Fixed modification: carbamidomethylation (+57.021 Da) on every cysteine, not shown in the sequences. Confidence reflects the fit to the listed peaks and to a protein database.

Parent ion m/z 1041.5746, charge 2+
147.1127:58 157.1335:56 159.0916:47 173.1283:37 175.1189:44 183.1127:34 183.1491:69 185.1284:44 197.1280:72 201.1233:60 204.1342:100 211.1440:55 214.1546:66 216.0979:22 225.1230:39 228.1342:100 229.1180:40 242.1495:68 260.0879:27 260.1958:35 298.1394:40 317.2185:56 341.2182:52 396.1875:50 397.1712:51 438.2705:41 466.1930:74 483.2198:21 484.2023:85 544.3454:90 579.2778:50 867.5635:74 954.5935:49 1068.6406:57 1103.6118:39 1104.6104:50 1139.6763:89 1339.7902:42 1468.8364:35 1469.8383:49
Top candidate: QLGDSIESLANSPLINLIGK, probability 99%
Mods: none | Chemical formula: C91H156N24O31 | Precursor mass error: -1.0 ppm | Share of listed intensity explained: 76% | Cleavages seen: 11 of 19 | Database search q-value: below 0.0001 | Precursor neutral mass: 2081.135 Da | Stretches of unproven order: Q1-L2, G3-I6, S8-L9, P13-I15, N16-L17
Marked peaks:
- y1, 147.1127
- LA-CO internal, 157.1335
- SI-CO internal, 173.1283
- SI-H2O internal, 183.1127
- PL-CO internal, 183.1491
- LA internal, 185.1284
- SI internal, 201.1233
- y2, 204.1342
- PL internal, 211.1440
- a2, 214.1546
- b2-NH3, 225.1230
- IN internal, 228.1342
- b2, 242.1495
- GDS internal, 260.0879
- y3, 317.2185
- LIN internal, 341.2182
- b4-H2O, 396.1875
- b4-NH3, 397.1712
- PLIN internal, 438.2705
- b5-H2O, 483.2198
- b5-NH3, 484.2023
- y5, 544.3454
- y8, 867.5635
- y9, 954.5935
- y10, 1068.6406
- y11, 1139.6763
- y13, 1339.7902
- y14, 1468.8364
- y14 13C, 1469.8383

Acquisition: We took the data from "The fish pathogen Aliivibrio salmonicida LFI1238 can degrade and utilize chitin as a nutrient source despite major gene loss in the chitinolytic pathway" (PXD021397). This sample is of Aliivibrio salmonicida LFI1238 origin. The sample: strain: LFI1238; medium: minimal medium with 1% beta-chitin as sole carbon source; time: mid-exponential phase. Digestion: trypsin. Tandem mass spectra were obtained on Q Exactive by means of HCD fragmentation.